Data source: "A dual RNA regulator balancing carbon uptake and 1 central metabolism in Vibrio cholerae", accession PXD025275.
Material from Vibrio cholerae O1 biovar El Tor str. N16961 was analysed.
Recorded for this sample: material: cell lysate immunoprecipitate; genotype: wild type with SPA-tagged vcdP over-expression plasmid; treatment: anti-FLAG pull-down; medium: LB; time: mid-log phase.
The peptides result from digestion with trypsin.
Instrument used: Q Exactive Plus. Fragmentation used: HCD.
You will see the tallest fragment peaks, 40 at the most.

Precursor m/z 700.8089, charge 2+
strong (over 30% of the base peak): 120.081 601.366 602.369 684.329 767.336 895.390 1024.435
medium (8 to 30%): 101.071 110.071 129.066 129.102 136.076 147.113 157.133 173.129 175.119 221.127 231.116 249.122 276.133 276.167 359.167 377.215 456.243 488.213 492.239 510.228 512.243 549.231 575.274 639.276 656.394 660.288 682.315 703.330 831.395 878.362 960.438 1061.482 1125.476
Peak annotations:
- a2, 101.071
- imm F, 120.081
- b2, 129.066
- y1, 175.119
- internal FT-28, 221.127
- internal FT, 249.122
- b3, 276.133
- y2, 276.167
- b4-18, 359.167
- y3, 377.215
- b5-18, 488.213
- y4, 492.239
- y5-64, 575.274
- y5, 639.276
- y6, 767.336
- y7-64, 831.395
- y7-17, 878.362
- y7, 895.390
- y8-64, 960.438
- y8, 1024.435
- y9-64, 1061.482
- y9, 1125.476
Possible sequences:
* GAFTEQQM(+15.99)DTTR - very strong
Modifications: oxidation on M8
Elemental formula: C56H89N17O23S
Bond coverage: 10 of 11
From protein: Multidrug resistance protein MdtA-like barrel-sandwich hybrid domain-containing protein (VC_A0047, Q9KNB8)
Neutral mass: 1399.603 Da